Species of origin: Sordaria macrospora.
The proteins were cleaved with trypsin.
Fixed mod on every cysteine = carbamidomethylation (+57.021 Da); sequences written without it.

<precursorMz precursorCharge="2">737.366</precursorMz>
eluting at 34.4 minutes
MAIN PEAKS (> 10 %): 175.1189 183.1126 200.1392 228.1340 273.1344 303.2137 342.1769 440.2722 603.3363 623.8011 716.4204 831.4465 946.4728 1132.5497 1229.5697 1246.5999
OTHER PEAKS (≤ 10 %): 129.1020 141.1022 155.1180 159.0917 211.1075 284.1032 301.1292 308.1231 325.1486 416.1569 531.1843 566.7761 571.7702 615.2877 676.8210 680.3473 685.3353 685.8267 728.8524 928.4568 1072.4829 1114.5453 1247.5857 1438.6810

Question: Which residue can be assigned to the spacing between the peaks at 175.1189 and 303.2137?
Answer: The gap is 128.0948, which matches lysine (K), residue mass 128.0950.

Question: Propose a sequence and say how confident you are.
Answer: NINWDDIYHKR
P(correct): 0.99

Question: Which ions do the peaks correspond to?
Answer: a2 (200.1392) | y9 (1246.5999) | y7 (946.4728) | y8 (1132.5497) | b2 (228.1340) | y6 (831.4465) | y5 (716.4204) | y4 (603.3363) | y9^2+ (623.8011) | y9-17 (1229.5697) | y3 (440.2722) | b3 (342.1769) | y1 (175.1189) | internal NW-28 (273.1344) | y2 (303.2137) | prec-17^2+ (728.8524) | internal NW (301.1292) | imm. W (159.0917) | y9-17^2+ (615.2877) | y8^2+ (566.7761) | b2-17 (211.1075) | y8-18 (1114.5453) | y10^2+ (680.3473) | internal NWDD (531.1843) | b3-17 (325.1486) | y7-18 (928.4568) | internal NWD (416.1569)

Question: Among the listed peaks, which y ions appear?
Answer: y1, y2, y3, y4, y5, y6, y7, y8, y9 and y10.

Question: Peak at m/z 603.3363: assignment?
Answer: The peak at m/z 603.3363 comes from y4, that is, the last 4 residues (YHKR), charge 1+.

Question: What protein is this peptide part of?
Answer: Protein kinase C-like (SMACR_04666, A0A8S8ZTD4), residues 1082 to 1092.

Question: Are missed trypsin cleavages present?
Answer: It contains 1, located after K10.